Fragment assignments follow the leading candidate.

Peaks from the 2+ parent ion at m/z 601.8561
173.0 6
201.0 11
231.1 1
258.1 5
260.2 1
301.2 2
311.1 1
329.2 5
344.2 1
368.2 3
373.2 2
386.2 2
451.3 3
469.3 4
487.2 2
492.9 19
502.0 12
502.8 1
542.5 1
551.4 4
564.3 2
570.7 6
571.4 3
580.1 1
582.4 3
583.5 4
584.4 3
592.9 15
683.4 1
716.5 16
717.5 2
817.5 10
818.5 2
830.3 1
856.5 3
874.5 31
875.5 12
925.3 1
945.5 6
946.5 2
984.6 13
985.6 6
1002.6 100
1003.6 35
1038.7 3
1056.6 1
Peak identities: y2 +IK at 260.2 | y3 +I at 373.2 | y6 +ISE(me) at 716.5 | y7 +T at 817.5 | y8 +G at 874.5 | y9 +A at 945.5 | y10 +G at 1002.6 | y10++ at 502.0 | y11++ +V at 551.4 | b2 +TV at 201.0 | b3 +G at 258.1 | b4 +A at 329.2 | b5 +G at 386.2 | b6 +T at 487.2 | b11 at 1056.6 | y8-H2O at 856.5 | y10-H2O at 984.6 | y10-H2O++ at 492.9 | b5-H2O at 368.2 | b6-H2O at 469.3 | b7-H2O at 582.4 | b11-H2O at 1038.7 | a2 at 173.0 | a4 at 301.2 | precursor-H2O++ at 592.9 | y6 iso1 at 717.5 | y7 iso1 at 818.5 | y8 iso1 at 875.5 | y9 iso1 at 946.5 | y10 iso1 at 1003.6
Rank 1: TVGAGTISE(me)IIK 85%
PTMs: methylation on E9
Formula: C53H95N13O18
Calculated mass: 1201.6918 Da
Explained intensity: 90%
Cleavages seen: 9 of 11
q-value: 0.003
Neutral mass: 1201.698 Da
Residues the ladder does not order: I7-E9

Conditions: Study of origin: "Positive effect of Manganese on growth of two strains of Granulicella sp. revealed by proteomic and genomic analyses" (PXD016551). In terms of species, the sample is from Granulicella sp. Sample conditions: strain: 5B5; genome: CP046444; material: cells (cytosolic protein extract); time: day 4 of growth; medium: PSYL5 medium. Protease for the digest: trypsin. The measurements used LTQ Orbitrap Velos as the mass spectrometer and CID for fragmentation. Fragment m/z values are accurate only to about 0.5.